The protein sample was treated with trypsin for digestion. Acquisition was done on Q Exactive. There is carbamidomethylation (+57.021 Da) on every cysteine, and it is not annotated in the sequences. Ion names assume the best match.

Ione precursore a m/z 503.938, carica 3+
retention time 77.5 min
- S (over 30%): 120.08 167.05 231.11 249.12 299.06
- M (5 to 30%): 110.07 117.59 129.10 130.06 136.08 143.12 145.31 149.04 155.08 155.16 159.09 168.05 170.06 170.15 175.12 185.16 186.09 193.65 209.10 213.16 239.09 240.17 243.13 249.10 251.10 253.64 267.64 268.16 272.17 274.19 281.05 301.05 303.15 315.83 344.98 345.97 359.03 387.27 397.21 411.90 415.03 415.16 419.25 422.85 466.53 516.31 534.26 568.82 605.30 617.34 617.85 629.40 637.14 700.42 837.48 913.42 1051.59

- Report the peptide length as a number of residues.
  13 residues in total.

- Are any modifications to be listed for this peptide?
  No reportable modification.

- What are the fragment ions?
  y1 +R (175.12), y2 +V (274.19), y3 +I (387.27), y4 +E (516.31), y5 +L (629.40), y6 +A (700.42), y7 +H (837.48), y7++ (419.25), y10++ +GLE (568.82), y11++ +P (617.34), a2 (249.12), internal PGL (268.16), internal PGLE (397.21), internal PGLEH (534.26), internal PGLEHA (605.30), imm(H) (110.07), imm(F) (120.08), y11++ isotope (617.85)

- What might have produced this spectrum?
  1. EFPGLEHALEIVR, probability 99%

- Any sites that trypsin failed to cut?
  Count: 0.

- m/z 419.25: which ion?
  m/z 419.25 is identified as y7++, representing the last 7 residues (HALEIVR), charge 2+.